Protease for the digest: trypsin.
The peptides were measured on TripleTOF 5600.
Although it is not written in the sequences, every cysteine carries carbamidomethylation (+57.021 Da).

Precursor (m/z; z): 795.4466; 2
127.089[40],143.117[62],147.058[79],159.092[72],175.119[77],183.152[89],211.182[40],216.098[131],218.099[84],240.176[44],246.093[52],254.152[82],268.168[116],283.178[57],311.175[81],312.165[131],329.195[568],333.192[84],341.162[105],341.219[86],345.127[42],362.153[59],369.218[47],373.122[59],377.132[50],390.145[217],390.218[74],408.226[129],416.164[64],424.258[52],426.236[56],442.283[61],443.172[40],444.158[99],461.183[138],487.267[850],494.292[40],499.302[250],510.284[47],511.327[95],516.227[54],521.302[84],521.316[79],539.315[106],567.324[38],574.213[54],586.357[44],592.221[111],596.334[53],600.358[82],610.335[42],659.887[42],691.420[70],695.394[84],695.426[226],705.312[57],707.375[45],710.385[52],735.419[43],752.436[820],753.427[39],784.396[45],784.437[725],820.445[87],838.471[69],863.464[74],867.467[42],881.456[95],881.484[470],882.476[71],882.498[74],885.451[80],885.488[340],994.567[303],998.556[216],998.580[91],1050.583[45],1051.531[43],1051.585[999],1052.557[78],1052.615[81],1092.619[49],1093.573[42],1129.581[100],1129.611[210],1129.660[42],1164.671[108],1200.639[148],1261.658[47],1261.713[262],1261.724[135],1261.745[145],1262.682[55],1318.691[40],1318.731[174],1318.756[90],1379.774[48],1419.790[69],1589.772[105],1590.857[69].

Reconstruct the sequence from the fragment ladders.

The precursor, m/z 795.4466 with charge state 2+, has neutral mass 1588.879 Da.

Reading the y ions from the C-terminus, with water plus a proton (19.018) as the start:
y1 175.119: +156.101 = R
y3 329.195: +154.076 = perhaps G + P (order unknown)
y4 442.283: +113.088 = L/I
y5 499.302: +57.019 = G
y7 695.426: +196.124 = perhaps P + V (order unknown)
y8 752.436: +57.010 = G
y9 881.484: +129.048 = E
y10 994.567: +113.083 = L/I
y11 1051.585: +57.018 = G
y12 1164.671: +113.086 = L/I
y13 1261.724: +97.053 = P
y14 1318.756: +57.032 = G
y15 1419.790: +101.034 = T
Delta mass, final y ion to intact peptide (MH+): 170.10 = perhaps A + V, or G + L/I (order unknown)

Stepping through the b ions from the N-terminus, beginning from a proton (1.007):
b 426.236: +425.229 = a gap, left open
b 539.315: +113.079 = L/I
b 596.334: +57.019 = G
b 838.471: +242.137 = perhaps E + L/I, or K + N (order unknown)
b 1261.713: +423.242 = a gap, left open
Gap between the last b ion and the whole peptide (MH+, less water): 310.16 = a gap, left open

That gives [gap 170.10]TGPLGLEG[gap 196.124]GL[gap 154.076]R; these steps do not settle the rest. Leu and Ile weigh the same, so both are written L.

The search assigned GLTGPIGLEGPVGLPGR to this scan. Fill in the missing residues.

The gap of 170.10 is GL, calculated 170.106.
The gap of 196.124 is PV, calculated 196.121.
The gap of 154.076 is PG, calculated 154.074.
The whole peptide comes to 1588.894 Da, against 1588.879 measured.

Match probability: 90%
Peak assignments: 175.12 = y1+; 329.20 = y3+; 442.28 = y4+; 499.30 = y5+; 695.43 = y7+; 752.44 = y8+; 881.48 = y9+; 994.57 = y10+; 1051.59 = y11+; 1164.67 = y12+; 1261.72 = y13+; 1318.76 = y14+; 659.89 = y14++; 1419.79 = y15+; 426.24 = b5+; 539.32 = b6+; 596.33 = b7+; 838.47 = b9+; 1261.71 = b14+; 312.17 = y3-NH3+; 735.42 = y8-NH3+; 863.46 = y9-H2O+; 254.15 = b3-H2O+; 311.18 = b4-H2O+; 408.23 = b5-H2O+; 521.30 = b6-H2O+; 691.42 = b8-H2O+; 820.45 = b9-H2O+; 143.12 = a2+; 511.33 = a6+; 268.17 = GPI internal